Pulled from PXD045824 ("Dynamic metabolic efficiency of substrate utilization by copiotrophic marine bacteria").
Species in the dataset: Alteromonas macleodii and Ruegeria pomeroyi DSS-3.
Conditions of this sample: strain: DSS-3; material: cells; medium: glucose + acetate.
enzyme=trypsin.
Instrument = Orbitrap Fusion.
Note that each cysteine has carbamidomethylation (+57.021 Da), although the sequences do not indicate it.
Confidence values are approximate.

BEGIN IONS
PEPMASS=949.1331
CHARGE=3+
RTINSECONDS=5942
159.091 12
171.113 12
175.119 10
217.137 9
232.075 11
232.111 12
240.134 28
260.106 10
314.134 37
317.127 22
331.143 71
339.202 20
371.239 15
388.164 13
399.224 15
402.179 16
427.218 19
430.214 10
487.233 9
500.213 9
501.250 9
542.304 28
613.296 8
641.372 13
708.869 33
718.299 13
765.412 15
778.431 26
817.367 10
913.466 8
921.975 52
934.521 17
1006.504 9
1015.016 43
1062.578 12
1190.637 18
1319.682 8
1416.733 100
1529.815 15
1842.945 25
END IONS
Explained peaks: 159.09 -> Imm-W; 171.11 -> b2; 175.12 -> y1; 232.08 -> int AC; 232.11 -> int CV-CO; 260.11 -> int CV; 314.13 -> int PTD; 317.13 -> int CGV; 331.14 -> b3; 371.24 -> y3; 388.16 -> int VACG; 402.18 -> int ACVA; 427.22 -> int PTDL; 430.21 -> b4; 500.21 -> int WPTD; 501.25 -> b5; 542.30 -> y5; 641.37 -> y6; 708.87 -> y14++; 718.30 -> b7; 765.41 -> y15++; 778.43 -> y7; 817.37 -> b8; 913.47 -> y18-NH3++; 921.98 -> y18++; 934.52 -> y9; 1006.50 -> y19-NH3++; 1015.02 -> y19++; 1062.58 -> y10; 1190.64 -> y12; 1319.68 -> y13; 1416.73 -> y14; 1529.82 -> y15; 1842.95 -> y18
Candidates, best first:
1. VACVACGVWPTDLPEGAQGVHVGNPVR [99%]
Modifications: only the fixed ones; Chemical formula: C123H193N37O37S2; Calculated mass: 2844.3800 Da; Precursor error: -0.9 ppm; Bonds covered: 18 of 26; Observed mass: 2844.377 Da; Order taken from the database: V1-A2, C6-G7, P10-D12, G16-A17, G19-V20, G23-N24, P25-V26